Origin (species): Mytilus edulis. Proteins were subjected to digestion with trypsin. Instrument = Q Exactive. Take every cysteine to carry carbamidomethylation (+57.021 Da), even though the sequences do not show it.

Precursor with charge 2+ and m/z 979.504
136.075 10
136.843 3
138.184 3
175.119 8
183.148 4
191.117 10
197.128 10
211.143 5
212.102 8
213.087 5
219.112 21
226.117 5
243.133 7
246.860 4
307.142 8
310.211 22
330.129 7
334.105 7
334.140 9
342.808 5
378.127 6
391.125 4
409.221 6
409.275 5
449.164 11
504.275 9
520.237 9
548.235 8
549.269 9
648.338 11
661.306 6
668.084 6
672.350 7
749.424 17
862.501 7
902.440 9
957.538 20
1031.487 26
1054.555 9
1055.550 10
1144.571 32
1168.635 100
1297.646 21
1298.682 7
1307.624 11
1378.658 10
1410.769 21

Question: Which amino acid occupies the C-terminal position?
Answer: Lysine (K)

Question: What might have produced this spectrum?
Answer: AFDDVLEPNPVLVELCK (confidence 99%)

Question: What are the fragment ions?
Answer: 307.142 y2, 549.269 y4, 648.338 y5, 957.538 y8, 1168.635 y10, 1410.769 y12, 219.112 b2, 334.140 b3, 449.164 b4, 548.235 b5, 661.306 b6, 1054.555 y9-NH3, 191.117 a2, 520.237 a5, 197.128 PV internal, 212.102 PN internal, 243.133 LE internal, 310.211 PVL internal, 330.129 DDV internal, 378.127 FDD internal, 1055.550 y9-NH3 13C

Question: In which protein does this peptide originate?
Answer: FLAD1 (MEDL_30085, A0A8S3S7P2), residues 114 to 130 (not unique: other genes encoding it, 1).